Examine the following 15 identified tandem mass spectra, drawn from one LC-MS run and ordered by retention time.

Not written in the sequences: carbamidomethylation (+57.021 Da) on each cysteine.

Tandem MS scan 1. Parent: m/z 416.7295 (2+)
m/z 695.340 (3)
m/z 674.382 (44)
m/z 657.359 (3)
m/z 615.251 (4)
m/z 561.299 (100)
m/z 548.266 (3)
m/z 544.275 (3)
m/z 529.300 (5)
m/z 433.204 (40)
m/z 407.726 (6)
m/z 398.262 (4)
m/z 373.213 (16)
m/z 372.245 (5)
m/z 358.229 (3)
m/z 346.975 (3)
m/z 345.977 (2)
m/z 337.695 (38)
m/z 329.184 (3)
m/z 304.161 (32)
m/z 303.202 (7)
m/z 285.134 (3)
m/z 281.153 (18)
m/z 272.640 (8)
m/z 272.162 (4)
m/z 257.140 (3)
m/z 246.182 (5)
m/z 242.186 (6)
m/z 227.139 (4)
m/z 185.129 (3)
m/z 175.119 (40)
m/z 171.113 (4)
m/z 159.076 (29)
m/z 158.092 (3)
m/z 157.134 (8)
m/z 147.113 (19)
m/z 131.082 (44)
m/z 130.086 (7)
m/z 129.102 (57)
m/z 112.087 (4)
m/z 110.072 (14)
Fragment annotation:
| m/z | ion |
|---|---|
| 175.119 | y1+ |
| 304.161 | y2+ |
| 433.204 | y3+ |
| 561.299 | y4+ |
| 281.153 | y4++ |
| 674.382 | y5+ |
| 337.695 | y5++ |
| 373.213 | y6++ |
| 159.076 | b2+ |
| 272.162 | b3+ |
| 529.300 | b5+ |
| 158.092 | y1-NH3+ |
| 544.275 | y4-NH3+ |
| 272.640 | y4-NH3++ |
| 657.359 | y5-NH3+ |
| 329.184 | y5-NH3++ |
| 131.082 | a2+ |
| 407.726 | p-H2O++ |
| 157.134 | int. AI-CO |
| 185.129 | int. AI |
| 242.186 | int. IK |
| 112.087 | immonium R-NH3 |
Putative peptide: SAIKEER, firm, 99%
Calculated monoisotopic mass: 831.4450 Da; Mass error: -0.7 ppm; Matched intensity: 75%

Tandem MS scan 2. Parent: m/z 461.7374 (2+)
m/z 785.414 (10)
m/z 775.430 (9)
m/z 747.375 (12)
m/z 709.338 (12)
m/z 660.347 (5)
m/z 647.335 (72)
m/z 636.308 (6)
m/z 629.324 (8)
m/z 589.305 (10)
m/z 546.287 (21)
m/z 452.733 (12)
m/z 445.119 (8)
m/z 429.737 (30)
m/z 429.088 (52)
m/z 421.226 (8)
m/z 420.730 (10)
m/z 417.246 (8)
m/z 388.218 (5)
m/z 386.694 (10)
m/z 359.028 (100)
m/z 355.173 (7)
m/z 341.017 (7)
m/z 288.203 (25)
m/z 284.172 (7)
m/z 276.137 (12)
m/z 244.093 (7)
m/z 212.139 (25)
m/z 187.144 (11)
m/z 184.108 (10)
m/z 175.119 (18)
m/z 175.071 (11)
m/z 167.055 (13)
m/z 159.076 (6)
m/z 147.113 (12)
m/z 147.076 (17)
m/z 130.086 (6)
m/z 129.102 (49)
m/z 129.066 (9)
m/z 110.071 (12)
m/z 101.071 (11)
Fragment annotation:
| m/z | ion |
|---|---|
| 175.119 | y1+ |
| 288.203 | y2+ |
| 417.246 | y3+ |
| 546.287 | y4+ |
| 647.335 | y5+ |
| 775.430 | y6+ |
| 388.218 | y6++ |
| 276.137 | b2+ |
| 629.324 | y5-H2O+ |
| 212.139 | b2-CH4SO+ |
| 429.737 | p-CH4SO++ |
| 452.733 | p-H2O++ |
Putative peptide: M[Oxidation]KTEELR, firm, 99%
Calculated monoisotopic mass: 921.4590 Da; Mass error: +1.4 ppm; Matched intensity: 36%; Protein's organism: Marchantia polymorpha

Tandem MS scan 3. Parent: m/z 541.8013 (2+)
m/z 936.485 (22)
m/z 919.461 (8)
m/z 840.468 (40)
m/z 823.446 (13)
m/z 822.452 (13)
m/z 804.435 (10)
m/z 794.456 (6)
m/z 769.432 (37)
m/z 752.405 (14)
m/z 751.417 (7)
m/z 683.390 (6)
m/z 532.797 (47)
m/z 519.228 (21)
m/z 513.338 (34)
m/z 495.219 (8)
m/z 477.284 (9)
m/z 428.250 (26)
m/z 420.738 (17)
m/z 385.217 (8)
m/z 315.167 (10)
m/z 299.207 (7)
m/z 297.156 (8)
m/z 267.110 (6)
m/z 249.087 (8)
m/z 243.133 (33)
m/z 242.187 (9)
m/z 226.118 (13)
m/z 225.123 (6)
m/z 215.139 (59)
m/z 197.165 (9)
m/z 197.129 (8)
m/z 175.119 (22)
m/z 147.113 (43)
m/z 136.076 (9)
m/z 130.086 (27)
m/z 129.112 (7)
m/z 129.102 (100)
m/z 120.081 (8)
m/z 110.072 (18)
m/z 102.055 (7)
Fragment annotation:
| m/z | ion |
|---|---|
| 147.113 | y1+ |
| 769.432 | y7+ |
| 385.217 | y7++ |
| 840.468 | y8+ |
| 420.738 | y8++ |
| 477.284 | y9++ |
| 243.133 | b2+ |
| 751.417 | b7+ |
| 822.452 | b8+ |
| 936.485 | b9+ |
| 129.102 | y1-H2O+ |
| 130.086 | y1-NH3+ |
| 315.167 | y3-NH3+ |
| 752.405 | y7-NH3+ |
| 823.446 | y8-NH3+ |
| 225.123 | b2-H2O+ |
| 804.435 | b8-H2O+ |
| 919.461 | b9-NH3+ |
| 102.055 | a1+ |
| 215.139 | a2+ |
| 794.456 | a8+ |
| 532.797 | p-H2O++ |
Putative peptide: ELAPRPSANK, firm, 99%
Calculated monoisotopic mass: 1081.5880 Da; Mass error: +0.0 ppm; Matched intensity: 70%; Protein's organism: Marchantia polymorpha

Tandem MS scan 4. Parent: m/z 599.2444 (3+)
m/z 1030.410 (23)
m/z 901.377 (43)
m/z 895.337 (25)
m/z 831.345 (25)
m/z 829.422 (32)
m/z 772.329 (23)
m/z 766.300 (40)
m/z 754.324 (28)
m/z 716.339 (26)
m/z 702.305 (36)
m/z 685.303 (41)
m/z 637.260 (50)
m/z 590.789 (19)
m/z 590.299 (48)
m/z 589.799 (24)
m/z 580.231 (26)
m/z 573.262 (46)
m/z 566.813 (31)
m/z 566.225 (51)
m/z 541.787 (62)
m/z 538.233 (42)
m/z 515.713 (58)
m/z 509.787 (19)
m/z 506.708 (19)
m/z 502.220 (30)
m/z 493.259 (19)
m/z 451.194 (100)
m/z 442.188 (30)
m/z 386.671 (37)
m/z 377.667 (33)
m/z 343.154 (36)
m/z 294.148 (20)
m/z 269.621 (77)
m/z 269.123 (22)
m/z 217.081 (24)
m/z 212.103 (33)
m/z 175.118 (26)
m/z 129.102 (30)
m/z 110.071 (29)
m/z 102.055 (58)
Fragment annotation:
| m/z | ion |
|---|---|
| 175.118 | y1+ |
| 451.194 | y3+ |
| 566.225 | y4+ |
| 637.260 | y5+ |
| 766.300 | y6+ |
| 895.337 | y7+ |
| 538.233 | b4+ |
| 269.621 | b4++ |
| 685.303 | b5+ |
| 343.154 | b5++ |
| 772.329 | b6+ |
| 386.671 | b6++ |
| 901.377 | b7+ |
| 1030.410 | b8+ |
| 515.713 | b8++ |
| 580.231 | b9++ |
| 502.220 | y4-CH4SO+ |
| 573.262 | y5-CH4SO+ |
| 702.305 | y6-CH4SO+ |
| 831.345 | y7-CH4SO+ |
| 754.324 | b6-H2O+ |
| 377.667 | b6-H2O++ |
| 442.188 | b7-H2O++ |
| 506.708 | b8-H2O++ |
| 217.081 | int. SE |
| 102.055 | immonium E |
| 110.071 | immonium H |
Putative peptide: HREDFSEEEADEM[Oxidation]R, firm, 99%
Calculated monoisotopic mass: 1794.7115 Da; Mass error: -0.1 ppm; Matched intensity: 73%; Protein's organism: Marchantia polymorpha

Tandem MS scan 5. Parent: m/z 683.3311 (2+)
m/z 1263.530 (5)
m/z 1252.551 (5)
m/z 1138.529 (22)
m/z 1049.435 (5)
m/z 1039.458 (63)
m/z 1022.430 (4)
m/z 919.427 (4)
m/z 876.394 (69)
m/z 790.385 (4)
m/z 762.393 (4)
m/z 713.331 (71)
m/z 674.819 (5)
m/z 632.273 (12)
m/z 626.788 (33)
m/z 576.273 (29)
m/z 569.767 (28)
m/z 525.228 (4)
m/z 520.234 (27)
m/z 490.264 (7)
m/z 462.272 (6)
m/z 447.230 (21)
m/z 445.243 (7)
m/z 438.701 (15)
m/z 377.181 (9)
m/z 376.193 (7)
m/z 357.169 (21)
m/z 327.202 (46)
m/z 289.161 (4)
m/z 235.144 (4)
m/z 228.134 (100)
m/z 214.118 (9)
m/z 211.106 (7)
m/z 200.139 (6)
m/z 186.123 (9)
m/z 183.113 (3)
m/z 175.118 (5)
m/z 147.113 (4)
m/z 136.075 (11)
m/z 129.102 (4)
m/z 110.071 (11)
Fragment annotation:
| m/z | ion |
|---|---|
| 175.118 | y1+ |
| 289.161 | y3+ |
| 376.193 | y4+ |
| 447.230 | y5+ |
| 576.273 | y6+ |
| 713.331 | y7+ |
| 357.169 | y7++ |
| 876.394 | y8+ |
| 438.701 | y8++ |
| 1039.458 | y9+ |
| 520.234 | y9++ |
| 1138.529 | y10+ |
| 569.767 | y10++ |
| 626.788 | y11++ |
| 228.134 | b2+ |
| 327.202 | b3+ |
| 490.264 | b4+ |
| 790.385 | b6+ |
| 919.427 | b7+ |
| 1022.430 | y9-NH3+ |
| 211.106 | b2-NH3+ |
| 200.139 | a2+ |
| 462.272 | a4+ |
| 762.393 | a6+ |
| 674.819 | p-NH3++ |
| 186.123 | int. NV-CO |
| 214.118 | int. NV |
| 377.181 | int. NVY |
| 110.071 | immonium H |
| 136.075 | immonium Y |
Putative peptide: INVYYHEASGGR, firm, 99%
Calculated monoisotopic mass: 1364.6473 Da; Mass error: +0.2 ppm; Matched intensity: 92%

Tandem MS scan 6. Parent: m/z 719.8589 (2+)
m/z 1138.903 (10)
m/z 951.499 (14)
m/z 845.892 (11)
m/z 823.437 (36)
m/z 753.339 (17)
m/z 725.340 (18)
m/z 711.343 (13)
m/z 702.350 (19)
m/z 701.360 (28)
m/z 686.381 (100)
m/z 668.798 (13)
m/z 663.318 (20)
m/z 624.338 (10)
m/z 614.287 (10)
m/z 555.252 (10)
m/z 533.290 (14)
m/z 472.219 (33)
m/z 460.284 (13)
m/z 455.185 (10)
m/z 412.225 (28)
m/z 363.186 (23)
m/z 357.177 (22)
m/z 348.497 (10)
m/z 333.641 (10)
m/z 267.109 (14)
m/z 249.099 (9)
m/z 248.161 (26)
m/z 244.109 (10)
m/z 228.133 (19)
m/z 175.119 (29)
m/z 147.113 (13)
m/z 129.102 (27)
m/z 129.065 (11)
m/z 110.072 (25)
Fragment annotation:
| m/z | ion |
|---|---|
| 175.119 | y1+ |
| 460.284 | y4+ |
| 686.381 | y6+ |
| 823.437 | y7+ |
| 412.225 | y7++ |
| 951.499 | y8+ |
| 663.318 | y11++ |
| 228.133 | b2+ |
| 357.177 | b3+ |
| 753.339 | b6+ |
| 725.340 | a6+ |
| 711.343 | p-NH3++ |
| 110.072 | immonium H |
Putative peptide: LNEMQHPEATLR, firm, 99%
Calculated monoisotopic mass: 1437.7034 Da; Mass error: -0.1 ppm; Matched intensity: 52%; Protein's organism: Marchantia polymorpha

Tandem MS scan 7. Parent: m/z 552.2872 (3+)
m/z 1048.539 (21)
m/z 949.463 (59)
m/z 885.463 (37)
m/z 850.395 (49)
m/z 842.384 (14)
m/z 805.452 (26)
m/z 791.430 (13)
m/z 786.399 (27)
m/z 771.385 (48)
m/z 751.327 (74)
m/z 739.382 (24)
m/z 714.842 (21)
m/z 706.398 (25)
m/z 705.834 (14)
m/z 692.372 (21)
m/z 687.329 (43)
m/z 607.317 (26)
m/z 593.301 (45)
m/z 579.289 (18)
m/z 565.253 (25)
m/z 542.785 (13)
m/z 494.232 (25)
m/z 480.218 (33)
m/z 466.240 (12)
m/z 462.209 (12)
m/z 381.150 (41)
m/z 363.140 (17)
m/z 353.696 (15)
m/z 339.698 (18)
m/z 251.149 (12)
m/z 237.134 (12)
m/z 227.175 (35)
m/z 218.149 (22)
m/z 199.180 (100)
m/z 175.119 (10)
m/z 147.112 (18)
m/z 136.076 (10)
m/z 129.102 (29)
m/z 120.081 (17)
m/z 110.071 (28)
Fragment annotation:
| m/z | ion |
|---|---|
| 147.112 | y1+ |
| 218.149 | y2+ |
| 751.327 | y7+ |
| 850.395 | y8+ |
| 949.463 | y9+ |
| 1048.539 | y10+ |
| 593.301 | y11++ |
| 714.842 | y13++ |
| 771.385 | y14++ |
| 227.175 | b2+ |
| 607.317 | b5+ |
| 353.696 | b6++ |
| 805.452 | b7+ |
| 129.102 | y1-H2O+ |
| 687.329 | y7-CH4SO+ |
| 786.399 | y8-CH4SO+ |
| 885.463 | y9-CH4SO+ |
| 705.834 | y13-H2O++ |
| 739.382 | y14-CH4SO++ |
| 199.180 | a2+ |
| 237.134 | int. HV |
| 363.140 | int. ENH-H2O |
| 381.150 | int. ENH |
| 480.218 | int. ENHV |
| 494.232 | int. LENH |
| 110.071 | immonium H |
Putative peptide: ILENHVVVGEAM[Oxidation]EAK, firm, 99%
Calculated monoisotopic mass: 1653.8396 Da; Mass error: +0.1 ppm; Matched intensity: 80%

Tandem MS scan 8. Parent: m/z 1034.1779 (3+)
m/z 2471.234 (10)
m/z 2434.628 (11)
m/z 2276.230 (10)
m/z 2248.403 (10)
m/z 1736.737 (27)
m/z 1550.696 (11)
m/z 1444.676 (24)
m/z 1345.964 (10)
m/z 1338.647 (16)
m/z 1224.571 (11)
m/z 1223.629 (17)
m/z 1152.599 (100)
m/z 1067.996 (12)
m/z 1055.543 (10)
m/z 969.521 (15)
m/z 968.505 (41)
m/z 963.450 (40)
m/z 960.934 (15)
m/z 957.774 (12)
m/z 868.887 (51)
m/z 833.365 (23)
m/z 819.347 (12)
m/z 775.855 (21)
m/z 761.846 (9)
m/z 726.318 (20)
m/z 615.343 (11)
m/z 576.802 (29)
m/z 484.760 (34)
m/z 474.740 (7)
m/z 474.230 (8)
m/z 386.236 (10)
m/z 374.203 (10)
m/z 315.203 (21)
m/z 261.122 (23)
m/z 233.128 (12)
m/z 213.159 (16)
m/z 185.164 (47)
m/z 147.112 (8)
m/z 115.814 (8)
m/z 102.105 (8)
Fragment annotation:
| m/z | ion |
|---|---|
| 147.112 | y1+ |
| 315.203 | y3+ |
| 386.236 | y4+ |
| 615.343 | y6+ |
| 968.505 | y10+ |
| 484.760 | y10++ |
| 1055.543 | y11+ |
| 1152.599 | y12+ |
| 576.802 | y12++ |
| 1223.629 | y13+ |
| 1338.647 | y14+ |
| 1444.676 | y27++ |
| 963.450 | y27+++ |
| 213.159 | b2+ |
| 185.164 | a2+ |
| 233.128 | int. PY-CO |
| 261.122 | int. PY |
| 374.203 | int. PYL |
Putative peptide: LVPYLSKEEDKDMDVDAPSPAGQTQAPAK, good, 90%
Calculated monoisotopic mass: 3099.5070 Da; Mass error: +1.6 ppm; Matched intensity: 59%; Protein's organism: Marchantia polymorpha

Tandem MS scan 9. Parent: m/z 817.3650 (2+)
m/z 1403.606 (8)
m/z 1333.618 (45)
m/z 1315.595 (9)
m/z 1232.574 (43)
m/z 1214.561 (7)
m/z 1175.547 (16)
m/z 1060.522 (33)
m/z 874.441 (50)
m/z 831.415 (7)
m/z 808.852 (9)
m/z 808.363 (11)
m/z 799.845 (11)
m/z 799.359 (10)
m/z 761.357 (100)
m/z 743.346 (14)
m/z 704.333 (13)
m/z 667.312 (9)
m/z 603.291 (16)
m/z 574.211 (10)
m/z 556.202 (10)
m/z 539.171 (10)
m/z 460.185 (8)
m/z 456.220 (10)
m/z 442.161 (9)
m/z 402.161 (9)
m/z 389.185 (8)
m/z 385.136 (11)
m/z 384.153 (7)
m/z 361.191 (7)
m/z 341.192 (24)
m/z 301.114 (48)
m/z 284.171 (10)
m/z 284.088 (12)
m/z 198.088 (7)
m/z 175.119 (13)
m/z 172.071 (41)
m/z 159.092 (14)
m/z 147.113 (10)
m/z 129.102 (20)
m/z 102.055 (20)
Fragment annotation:
| m/z | ion |
|---|---|
| 147.113 | y1+ |
| 284.171 | y2+ |
| 341.192 | y3+ |
| 456.220 | y4+ |
| 603.291 | y5+ |
| 704.333 | y6+ |
| 761.357 | y7+ |
| 874.441 | y8+ |
| 1060.522 | y9+ |
| 1175.547 | y10+ |
| 1232.574 | y11+ |
| 1333.618 | y12+ |
| 667.312 | y12++ |
| 172.071 | b2+ |
| 301.114 | b3+ |
| 402.161 | b4+ |
| 574.211 | b6+ |
| 129.102 | y1-H2O+ |
| 743.346 | y7-H2O+ |
| 1214.561 | y11-H2O+ |
| 1315.595 | y12-H2O+ |
| 284.088 | b3-NH3+ |
| 384.153 | b4-H2O+ |
| 385.136 | b4-NH3+ |
| 442.161 | b5-NH3+ |
| 556.202 | b6-H2O+ |
| 808.363 | p-H2O++ |
| 808.852 | p-NH3++ |
| 460.185 | int. TGDW |
| 102.055 | immonium E |
| 159.092 | immonium W |
Putative peptide: NGETGDWIGTFDGHK, firm, 99%
Calculated monoisotopic mass: 1632.7168 Da; Mass error: -0.9 ppm; Matched intensity: 89%; Protein's organism: Marchantia polymorpha

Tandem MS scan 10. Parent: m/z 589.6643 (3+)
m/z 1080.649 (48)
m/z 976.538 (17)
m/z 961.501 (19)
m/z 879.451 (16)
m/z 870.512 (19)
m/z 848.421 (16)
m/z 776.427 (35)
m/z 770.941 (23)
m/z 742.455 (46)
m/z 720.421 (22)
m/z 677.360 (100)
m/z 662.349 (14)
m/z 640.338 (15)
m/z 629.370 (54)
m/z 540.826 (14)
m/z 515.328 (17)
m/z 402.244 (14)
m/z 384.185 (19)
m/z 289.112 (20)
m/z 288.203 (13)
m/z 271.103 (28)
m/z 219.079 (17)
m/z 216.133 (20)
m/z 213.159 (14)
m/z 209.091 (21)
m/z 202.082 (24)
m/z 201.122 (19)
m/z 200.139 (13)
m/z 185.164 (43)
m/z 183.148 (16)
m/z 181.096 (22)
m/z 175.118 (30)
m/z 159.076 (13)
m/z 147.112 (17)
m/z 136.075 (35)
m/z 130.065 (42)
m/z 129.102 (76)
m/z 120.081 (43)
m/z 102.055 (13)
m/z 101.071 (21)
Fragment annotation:
| m/z | ion |
|---|---|
| 175.118 | y1+ |
| 288.203 | y2+ |
| 402.244 | y3+ |
| 515.328 | y4+ |
| 629.370 | y5+ |
| 742.455 | y6+ |
| 870.512 | y7+ |
| 1080.649 | y9+ |
| 540.826 | y9++ |
| 720.421 | y13++ |
| 770.941 | y14++ |
| 209.091 | b2-H2O+ |
| 384.185 | b8-NH3++ |
| 879.451 | b9-H2O+ |
| 102.055 | a1+ |
| 101.071 | immonium Q |
Putative peptide: EPTGSSKPIQINLNLR, firm, 99%
Calculated monoisotopic mass: 1765.9686 Da; Mass error: +1.4 ppm; Matched intensity: 37%; Protein's organism: Marchantia polymorpha
Probable co-eluting peptide: SNSLVPYELR/2 at m/z 589.31, with b2+ 202.082, b3+ 289.112, y5+ 677.360, y6+ 776.427, y8+ 976.538

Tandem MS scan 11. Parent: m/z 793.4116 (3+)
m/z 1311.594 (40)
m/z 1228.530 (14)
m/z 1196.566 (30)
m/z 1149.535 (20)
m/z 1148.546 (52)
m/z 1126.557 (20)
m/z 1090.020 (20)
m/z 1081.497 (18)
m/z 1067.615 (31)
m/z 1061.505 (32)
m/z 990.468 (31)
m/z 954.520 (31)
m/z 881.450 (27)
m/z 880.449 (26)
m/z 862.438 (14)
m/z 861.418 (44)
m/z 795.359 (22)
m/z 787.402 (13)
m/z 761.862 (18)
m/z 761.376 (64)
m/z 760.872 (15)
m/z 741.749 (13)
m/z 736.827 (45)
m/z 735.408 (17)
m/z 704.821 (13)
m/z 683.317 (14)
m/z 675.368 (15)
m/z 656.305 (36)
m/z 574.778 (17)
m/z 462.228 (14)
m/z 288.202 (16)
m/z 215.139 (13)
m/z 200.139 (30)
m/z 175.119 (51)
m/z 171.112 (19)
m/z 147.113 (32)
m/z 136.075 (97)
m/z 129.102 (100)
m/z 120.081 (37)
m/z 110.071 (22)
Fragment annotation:
| m/z | ion |
|---|---|
| 147.113 | y1+ |
| 675.368 | y6+ |
| 861.418 | y8+ |
| 990.468 | y9+ |
| 1061.505 | y10+ |
| 1148.546 | y11+ |
| 574.778 | y11++ |
| 1311.594 | y12+ |
| 656.305 | y12++ |
| 200.139 | b2+ |
| 954.520 | b10+ |
| 1067.615 | b11+ |
| 129.102 | y1-H2O+ |
| 787.402 | p-H2O+++ |
| 171.112 | int. LG |
| 136.075 | immonium Y |
Putative peptide: AKANSLAQLGLYSAEGEAEEAKK, good, 90%
Calculated monoisotopic mass: 2377.2125 Da; Mass error: +0.2 ppm; Matched intensity: 52%

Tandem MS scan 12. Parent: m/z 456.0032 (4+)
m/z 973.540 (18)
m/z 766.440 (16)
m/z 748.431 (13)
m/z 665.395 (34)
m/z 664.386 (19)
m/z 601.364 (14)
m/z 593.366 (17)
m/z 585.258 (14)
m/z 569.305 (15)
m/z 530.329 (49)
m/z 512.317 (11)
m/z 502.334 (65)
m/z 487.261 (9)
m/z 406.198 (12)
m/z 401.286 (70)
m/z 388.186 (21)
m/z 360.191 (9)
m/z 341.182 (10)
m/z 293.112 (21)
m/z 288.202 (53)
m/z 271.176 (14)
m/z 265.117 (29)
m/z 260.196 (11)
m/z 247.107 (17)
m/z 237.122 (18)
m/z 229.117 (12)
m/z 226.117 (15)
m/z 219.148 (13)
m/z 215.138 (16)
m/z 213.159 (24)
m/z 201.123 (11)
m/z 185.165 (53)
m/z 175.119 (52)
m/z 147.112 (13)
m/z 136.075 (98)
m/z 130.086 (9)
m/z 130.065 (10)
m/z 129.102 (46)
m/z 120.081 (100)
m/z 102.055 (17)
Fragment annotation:
| m/z | ion |
|---|---|
| 175.119 | y1+ |
| 288.202 | y2+ |
| 401.286 | y3+ |
| 530.329 | y4+ |
| 601.364 | y5+ |
| 748.431 | y6+ |
| 973.540 | y8+ |
| 293.112 | b2+ |
| 406.198 | b3+ |
| 271.176 | y2-NH3+ |
| 512.317 | y4-H2O+ |
| 388.186 | b3-H2O+ |
| 487.261 | b4-H2O+ |
| 102.055 | a1+ |
| 265.117 | a2+ |
| 185.165 | int. LV-CO |
| 201.123 | int. VT |
| 213.159 | int. LV |
| 226.117 | int. PQ |
| 120.081 | immonium F |
| 136.075 | immonium Y |
Putative peptide: EYLVTNKPQFAEIIR, firm, 99%
Calculated monoisotopic mass: 1819.9832 Da; Mass error: +0.3 ppm; Matched intensity: 66%

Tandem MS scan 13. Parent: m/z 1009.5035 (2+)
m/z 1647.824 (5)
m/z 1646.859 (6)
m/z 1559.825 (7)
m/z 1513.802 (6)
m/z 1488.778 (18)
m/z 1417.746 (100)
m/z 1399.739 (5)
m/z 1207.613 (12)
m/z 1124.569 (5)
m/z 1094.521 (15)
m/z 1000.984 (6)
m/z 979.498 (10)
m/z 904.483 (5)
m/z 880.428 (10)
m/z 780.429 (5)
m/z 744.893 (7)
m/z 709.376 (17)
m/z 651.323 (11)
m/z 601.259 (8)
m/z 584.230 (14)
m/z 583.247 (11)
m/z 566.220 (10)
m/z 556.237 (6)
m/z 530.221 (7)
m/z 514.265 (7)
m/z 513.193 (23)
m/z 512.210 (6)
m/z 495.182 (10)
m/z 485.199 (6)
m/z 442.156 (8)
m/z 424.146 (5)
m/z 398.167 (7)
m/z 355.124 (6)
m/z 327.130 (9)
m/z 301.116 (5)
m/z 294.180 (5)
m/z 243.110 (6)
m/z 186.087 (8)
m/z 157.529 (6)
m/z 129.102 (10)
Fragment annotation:
| m/z | ion |
|---|---|
| 294.180 | y2+ |
| 514.265 | y4+ |
| 651.323 | y5+ |
| 880.428 | y7+ |
| 979.498 | y8+ |
| 1094.521 | y9+ |
| 1207.613 | y10+ |
| 1417.746 | y12+ |
| 709.376 | y12++ |
| 1488.778 | y13+ |
| 744.893 | y13++ |
| 1559.825 | y14+ |
| 1646.859 | y15+ |
| 186.087 | b2+ |
| 243.110 | b3+ |
| 530.221 | b6+ |
| 601.259 | b7+ |
| 129.102 | y1-H2O+ |
| 1399.739 | y12-H2O+ |
| 355.124 | b4-NH3+ |
| 442.156 | b5-NH3+ |
| 512.210 | b6-H2O+ |
| 513.193 | b6-NH3+ |
| 583.247 | b7-H2O+ |
| 584.230 | b7-NH3+ |
| 1000.984 | p-NH3++ |
| 301.116 | int. NGE |
Putative peptide: ANGESAAPLLDVTQHGYFK, firm, 98%
Calculated monoisotopic mass: 2016.9905 Da; Mass error: +1.0 ppm; Matched intensity: 80%

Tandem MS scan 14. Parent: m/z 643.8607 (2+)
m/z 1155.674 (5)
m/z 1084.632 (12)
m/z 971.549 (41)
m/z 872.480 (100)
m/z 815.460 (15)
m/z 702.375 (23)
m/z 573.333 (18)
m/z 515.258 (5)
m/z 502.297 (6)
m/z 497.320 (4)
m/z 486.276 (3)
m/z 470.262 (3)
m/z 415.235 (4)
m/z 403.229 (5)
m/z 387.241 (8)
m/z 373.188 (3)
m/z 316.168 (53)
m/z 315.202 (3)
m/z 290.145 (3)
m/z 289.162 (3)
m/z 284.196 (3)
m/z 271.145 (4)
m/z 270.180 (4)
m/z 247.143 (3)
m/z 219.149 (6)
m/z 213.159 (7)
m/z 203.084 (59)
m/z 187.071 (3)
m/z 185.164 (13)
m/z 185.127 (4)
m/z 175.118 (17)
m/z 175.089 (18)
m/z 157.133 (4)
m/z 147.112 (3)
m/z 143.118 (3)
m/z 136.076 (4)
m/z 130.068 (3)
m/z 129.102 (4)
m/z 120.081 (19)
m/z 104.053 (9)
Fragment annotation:
| m/z | ion |
|---|---|
| 175.118 | y1+ |
| 290.145 | y2+ |
| 403.229 | y3+ |
| 502.297 | y4+ |
| 573.333 | y5+ |
| 702.375 | y6+ |
| 815.460 | y7+ |
| 872.480 | y8+ |
| 971.549 | y9+ |
| 486.276 | y9++ |
| 1084.632 | y10+ |
| 1155.674 | y11+ |
| 203.084 | b2+ |
| 316.168 | b3+ |
| 415.235 | b4+ |
| 175.089 | a2+ |
| 387.241 | a4+ |
| 157.133 | int. AL-CO |
| 185.127 | int. AL |
| 185.164 | int. LV-CO |
| 213.159 | int. LV |
| 270.180 | int. LVG |
| 284.196 | int. ALV |
| 104.053 | immonium M |
Putative peptide: MALVGLEAVIDR, firm, 99%
Calculated monoisotopic mass: 1285.7064 Da; Mass error: +0.3 ppm; Matched intensity: 86%; Protein's organism: Marchantia polymorpha

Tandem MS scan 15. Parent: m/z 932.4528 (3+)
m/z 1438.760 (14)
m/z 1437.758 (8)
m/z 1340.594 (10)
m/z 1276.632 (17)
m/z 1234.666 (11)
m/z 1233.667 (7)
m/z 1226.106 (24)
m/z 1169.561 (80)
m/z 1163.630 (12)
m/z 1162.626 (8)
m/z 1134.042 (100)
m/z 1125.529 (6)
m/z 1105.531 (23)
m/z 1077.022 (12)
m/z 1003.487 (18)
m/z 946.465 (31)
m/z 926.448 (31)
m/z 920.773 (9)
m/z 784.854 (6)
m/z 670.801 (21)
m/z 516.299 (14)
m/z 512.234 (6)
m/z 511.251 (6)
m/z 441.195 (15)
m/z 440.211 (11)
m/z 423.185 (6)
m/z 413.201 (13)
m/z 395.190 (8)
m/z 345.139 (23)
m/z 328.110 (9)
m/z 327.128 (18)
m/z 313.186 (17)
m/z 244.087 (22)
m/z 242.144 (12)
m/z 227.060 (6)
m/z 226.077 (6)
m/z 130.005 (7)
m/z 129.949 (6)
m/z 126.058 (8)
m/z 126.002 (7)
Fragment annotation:
| m/z | ion |
|---|---|
| 516.299 | y4+ |
| 1340.594 | y11+ |
| 670.801 | y11++ |
| 784.854 | y13++ |
| 946.465 | y16++ |
| 1003.487 | y17++ |
| 1077.022 | y18++ |
| 1105.531 | y19++ |
| 1134.042 | y20++ |
| 1169.561 | y21++ |
| 1226.106 | y22++ |
| 1276.632 | y23++ |
| 345.139 | b3+ |
| 1125.529 | y20-NH3++ |
| 327.128 | b3-H2O+ |
| 328.110 | b3-NH3+ |
| 440.211 | b4-H2O+ |
| 441.195 | b4-NH3+ |
| 511.251 | b5-H2O+ |
| 512.234 | b5-NH3+ |
| 926.448 | p-H2O+++ |
Putative peptide: QDTLAGGFNPLLLDSMYEQADANRR, good, 90%
Calculated monoisotopic mass: 2794.3344 Da; Mass error: +0.8 ppm; Matched intensity: 72%

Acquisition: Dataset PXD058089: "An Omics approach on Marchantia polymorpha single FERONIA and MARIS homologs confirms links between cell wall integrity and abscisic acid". The sample originates from Marchantia polymorpha. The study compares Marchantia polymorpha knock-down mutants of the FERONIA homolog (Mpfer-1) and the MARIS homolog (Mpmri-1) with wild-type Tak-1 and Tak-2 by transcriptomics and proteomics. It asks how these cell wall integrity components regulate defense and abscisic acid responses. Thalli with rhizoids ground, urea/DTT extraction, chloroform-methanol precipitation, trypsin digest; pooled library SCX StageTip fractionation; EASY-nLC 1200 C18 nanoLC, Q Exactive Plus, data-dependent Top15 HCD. Sample conditions: run type: fraction series; material: thallus with rhizoids; pooled conditions: Tak-1, Tak-2, Mpfer-1, Mpmri-1; extract: strong cation exchange fractionation; fraction: SCX fraction 8. The peptides come from proteins digested with trypsin. Run on Q Exactive Plus, fragmented with HCD.